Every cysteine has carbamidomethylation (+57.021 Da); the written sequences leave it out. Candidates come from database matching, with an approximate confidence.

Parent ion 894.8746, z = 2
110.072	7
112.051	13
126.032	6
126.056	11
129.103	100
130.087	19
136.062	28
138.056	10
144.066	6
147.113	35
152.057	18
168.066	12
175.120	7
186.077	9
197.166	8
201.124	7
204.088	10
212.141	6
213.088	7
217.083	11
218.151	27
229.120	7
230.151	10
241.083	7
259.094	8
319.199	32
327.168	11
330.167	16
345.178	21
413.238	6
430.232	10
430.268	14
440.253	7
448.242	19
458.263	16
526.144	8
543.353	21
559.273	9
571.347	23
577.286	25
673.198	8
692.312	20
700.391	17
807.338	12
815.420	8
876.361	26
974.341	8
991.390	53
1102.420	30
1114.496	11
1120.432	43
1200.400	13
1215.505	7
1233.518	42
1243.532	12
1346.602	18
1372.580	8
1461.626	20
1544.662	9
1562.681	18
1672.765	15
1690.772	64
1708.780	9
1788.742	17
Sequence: KTDLLEDS[+79.9663]DDEETAK
Probability: 99%
PTMs: phosphorylation on S8 | Monoisotopic mass: 1787.7350 Da | Matched intensity: 73% | Cleavages seen: 13 of 14 | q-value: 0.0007 | Taxon: Exaiptasia diaphana | Measured neutral mass: 1787.735 Da | Order taken from the database: K1-T2
Peak labels: y1-H2O+ 129.103; y1-NH3+ 130.087; y1+ 147.113; y2-NH3+ 201.124; b2-H2O+ 212.141; int TD 217.083; y2+ 218.151; int DL 229.120; b2+ 230.151; int EE-H2O 241.083; int EE 259.094; y3+ 319.199; b3-H2O+ 327.168; int TDL 330.167; b3+ 345.178; y4-H2O+ 430.232; a4+ 430.268; b4-H2O+ 440.253; y4+ 448.242; b4+ 458.263; a5+ 543.353; y5-H2O+ 559.273; b5+ 571.347; y5+ 577.286; y6+ 692.312; b6+ 700.391; y7+ 807.338; b7+ 815.420; y8-H3PO4+ 876.361; y8+ 974.341; y9-H3PO4+ 991.390; b10-H3PO4+ 1114.496; y10-H3PO4+ 1120.432; y10-H2O+ 1200.400; y11-H3PO4+ 1233.518; b11-H3PO4+ 1243.532; y12-H3PO4+ 1346.602; b12-H3PO4+ 1372.580; y13-H3PO4+ 1461.626; b14-H3PO4+ 1544.662; y14-H3PO4+ 1562.681; p+ 1788.742

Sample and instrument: The sample analysed here came from Exaiptasia diaphana. The protein sample was treated with trypsin for digestion. Multiply charged fragments may be listed at their singly charged m/z, since the data were charge-deconvoluted.